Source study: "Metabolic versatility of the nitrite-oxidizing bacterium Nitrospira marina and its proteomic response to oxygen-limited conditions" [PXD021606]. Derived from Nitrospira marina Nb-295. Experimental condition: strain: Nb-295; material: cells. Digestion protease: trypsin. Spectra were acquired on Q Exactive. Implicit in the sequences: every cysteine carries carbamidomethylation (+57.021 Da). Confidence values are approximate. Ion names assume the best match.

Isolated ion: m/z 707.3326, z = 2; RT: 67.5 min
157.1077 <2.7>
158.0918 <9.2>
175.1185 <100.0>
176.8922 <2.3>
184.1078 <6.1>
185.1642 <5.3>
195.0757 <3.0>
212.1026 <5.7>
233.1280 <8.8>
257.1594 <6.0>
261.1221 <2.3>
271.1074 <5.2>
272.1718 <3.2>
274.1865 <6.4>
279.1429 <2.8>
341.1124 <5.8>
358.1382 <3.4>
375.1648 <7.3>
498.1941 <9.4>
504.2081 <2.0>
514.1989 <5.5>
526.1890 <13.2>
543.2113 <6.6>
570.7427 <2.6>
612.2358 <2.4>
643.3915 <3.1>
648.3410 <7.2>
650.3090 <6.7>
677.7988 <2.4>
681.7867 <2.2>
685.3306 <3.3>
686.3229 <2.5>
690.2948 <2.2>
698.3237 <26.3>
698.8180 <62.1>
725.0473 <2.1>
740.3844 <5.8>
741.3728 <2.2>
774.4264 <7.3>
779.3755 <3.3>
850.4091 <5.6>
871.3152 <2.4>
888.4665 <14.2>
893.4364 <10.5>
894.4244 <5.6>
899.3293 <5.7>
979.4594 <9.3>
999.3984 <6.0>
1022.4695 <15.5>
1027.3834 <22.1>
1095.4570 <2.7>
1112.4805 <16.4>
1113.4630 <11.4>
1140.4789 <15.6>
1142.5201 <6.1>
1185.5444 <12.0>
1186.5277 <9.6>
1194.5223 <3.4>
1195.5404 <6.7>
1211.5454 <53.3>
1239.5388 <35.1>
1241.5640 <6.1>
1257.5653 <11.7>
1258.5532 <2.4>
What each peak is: y1 +R (175.1185) | y2 +V (274.1865) | y6 (643.3915) | y7 +M (774.4264) | y8 +N (888.4665) | y11^2 +PYE[Cation:Na] (650.3090) | b2 +NP (212.1026) | b3 +Y (375.1648) | b4 +E[Cation:Na] (526.1890) | b8 (899.3293) | b9 +Q (1027.3834) | b10 +L (1140.4789) | b11 +V (1239.5388) | y1-18 (157.1077) | y1-17 (158.0918) | y2-17 (257.1594) | y9-17 (1022.4695) | b2-17 (195.0757) | b3-17 (358.1382) | a2 (184.1078) | a4 (498.1941) | a9 (999.3984) | a10 (1112.4805) | a11 (1211.5454) | parent-18^2 (698.3237) | parent-17^2 (698.8180) | int PY-28 (233.1280) | int PY (261.1221)
Plausible peptides:
* NPYENMGAQLVR + a sodium ion in place of a proton (+21.982 Da) (site open)	probable, 90%
Neutral mass: 1412.651 Da